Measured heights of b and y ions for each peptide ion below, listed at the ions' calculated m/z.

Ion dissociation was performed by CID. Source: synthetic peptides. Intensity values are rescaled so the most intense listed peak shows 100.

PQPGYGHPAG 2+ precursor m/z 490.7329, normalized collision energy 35
226.1186 32 b2
244.1292 4 y3
369.1719 1 b7^2+
378.1772 3 y8^2+
417.6983 2 b8^2+
438.2096 3 y5
442.2065 2 y9^2+
453.2169 15 b9^2+
543.2562 2 b5
737.3365 9 b7
755.3471 100 y8

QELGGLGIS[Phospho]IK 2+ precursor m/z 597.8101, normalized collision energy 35
258.1085 8 b2
260.1969 7 y2
299.1540 3 y5^2+
355.6960 7 y6^2+
371.1925 8 b3
412.7175 3 y8^2+
427.1952 28 y3
428.2140 9 b4
469.2596 31 y9^2+
485.2354 16 b5
533.7808 20 y10^2+
540.2793 100 y4
655.3409 2 b7
710.3848 7 y6
767.4063 13 y7
768.4250 8 b8
824.4277 25 y8
935.4234 3 b9
937.5118 16 y9
1048.5074 23 b10
1066.5544 7 y10

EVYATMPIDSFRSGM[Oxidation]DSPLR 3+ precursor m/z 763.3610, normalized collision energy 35
229.1183 1 b2
392.1816 2 b3
463.2187 2 b4
472.2878 4 y4
517.7560 1 y9^2+
564.2664 3 b5
591.2902 1 y10^2+
634.8062 3 y11^2+
692.3197 5 y12^2+
695.3069 6 b6
748.8618 4 y13^2+
797.3881 100 y14^2+
862.9084 70 y15^2+
913.4322 87 y16^2+
948.9507 32 y17^2+
1030.4824 67 y18^2+